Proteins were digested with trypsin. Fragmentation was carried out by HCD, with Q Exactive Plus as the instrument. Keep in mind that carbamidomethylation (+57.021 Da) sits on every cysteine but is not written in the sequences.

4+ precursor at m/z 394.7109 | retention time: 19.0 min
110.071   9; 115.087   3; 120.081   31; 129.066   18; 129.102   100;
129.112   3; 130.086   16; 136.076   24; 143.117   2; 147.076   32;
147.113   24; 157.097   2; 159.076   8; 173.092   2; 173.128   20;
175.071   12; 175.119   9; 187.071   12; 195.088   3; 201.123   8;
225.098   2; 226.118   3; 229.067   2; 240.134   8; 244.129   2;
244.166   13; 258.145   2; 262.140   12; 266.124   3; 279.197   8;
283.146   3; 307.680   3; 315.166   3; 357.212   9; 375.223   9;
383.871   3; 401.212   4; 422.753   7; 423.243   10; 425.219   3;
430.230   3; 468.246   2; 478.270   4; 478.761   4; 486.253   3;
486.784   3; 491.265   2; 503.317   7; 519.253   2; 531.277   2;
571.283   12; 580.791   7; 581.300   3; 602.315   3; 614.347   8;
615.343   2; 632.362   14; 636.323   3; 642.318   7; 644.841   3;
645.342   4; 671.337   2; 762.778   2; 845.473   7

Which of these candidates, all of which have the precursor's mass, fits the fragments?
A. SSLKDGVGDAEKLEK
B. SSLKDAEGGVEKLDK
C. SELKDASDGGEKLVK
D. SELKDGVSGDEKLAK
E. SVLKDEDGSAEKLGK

B
Tally of matched b and y ions: 6 for A, 13 for B, 3 for C, 1 for D and 1 for E.

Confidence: near certain
Peak labels: {"129.102": "y1-H2O+", "147.076": "a2+", "147.113": "y1+", "130.086": "y1-NH3+", "632.362": "y5+", "262.140": "y2+", "175.071": "b2+", "423.243": "y8++", "375.223": "y3+", "357.212": "y3-H2O+", "614.347": "y5-H2O+", "580.791": "y11++", "503.317": "y4+", "845.473": "y8+", "478.761": "y9-H2O++", "645.342": "y12++ iso1", "486.253": "internal EKLD", "644.841": "y12++", "430.230": "y12+++", "315.166": "internal KDA", "307.680": "y5-H2O++", "636.323": "y12-NH3++", "602.315": "b6+", "531.277": "b5+", "244.129": "y2-H2O+"}